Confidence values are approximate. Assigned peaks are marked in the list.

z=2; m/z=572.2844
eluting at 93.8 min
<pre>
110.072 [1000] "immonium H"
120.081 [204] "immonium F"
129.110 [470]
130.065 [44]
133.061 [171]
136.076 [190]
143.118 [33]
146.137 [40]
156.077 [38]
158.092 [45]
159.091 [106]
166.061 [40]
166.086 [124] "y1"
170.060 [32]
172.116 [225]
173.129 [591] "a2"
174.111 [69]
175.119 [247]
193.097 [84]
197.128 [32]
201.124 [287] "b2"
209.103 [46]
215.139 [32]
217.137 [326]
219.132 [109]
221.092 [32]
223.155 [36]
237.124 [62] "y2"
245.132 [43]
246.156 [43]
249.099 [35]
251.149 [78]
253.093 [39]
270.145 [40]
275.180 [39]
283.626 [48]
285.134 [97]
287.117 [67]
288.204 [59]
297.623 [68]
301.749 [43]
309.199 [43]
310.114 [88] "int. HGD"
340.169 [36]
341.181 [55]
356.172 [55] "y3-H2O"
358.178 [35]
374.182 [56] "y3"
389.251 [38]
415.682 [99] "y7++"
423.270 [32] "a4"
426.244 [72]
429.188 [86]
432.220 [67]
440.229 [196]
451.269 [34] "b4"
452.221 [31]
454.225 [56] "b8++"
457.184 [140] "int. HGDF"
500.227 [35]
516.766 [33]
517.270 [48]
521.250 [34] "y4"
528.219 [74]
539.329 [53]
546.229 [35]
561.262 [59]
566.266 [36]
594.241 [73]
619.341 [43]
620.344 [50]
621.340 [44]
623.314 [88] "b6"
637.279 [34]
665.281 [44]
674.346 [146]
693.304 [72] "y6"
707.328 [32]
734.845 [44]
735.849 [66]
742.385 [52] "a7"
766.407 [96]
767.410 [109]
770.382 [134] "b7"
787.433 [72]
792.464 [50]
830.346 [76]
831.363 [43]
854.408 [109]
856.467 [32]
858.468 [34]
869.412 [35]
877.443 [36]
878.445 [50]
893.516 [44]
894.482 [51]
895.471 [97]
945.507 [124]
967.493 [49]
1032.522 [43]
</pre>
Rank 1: SLLHGDFHAF (85%)
Mods: none
Elemental formula: C54H74N14O14
Precursor mass error: +2.9 ppm
Intensity explained: 35%
Backbone bonds with an ion: 7 of 9
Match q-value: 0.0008
Protein match: Amino acid transporter heavy chain SLC3A2 (SLC3A2, P08195)
Organism: Homo sapiens
Observed mass: 1142.554 Da
Termini: one end was not made by the enzyme
Order taken from the database: S1-L2, G5-D6

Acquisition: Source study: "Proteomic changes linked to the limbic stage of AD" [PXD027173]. The sample is from Homo sapiens. Sample conditions: material: brain tissue, entorhinal cortex; clinical group: Alzheimer's disease (Braak stage III-IV); extract: NAS-d3 chemical acetylation, unenriched peptides (global proteome and acetylome). Protease used: trypsin. Setup: Q Exactive HF, HCD.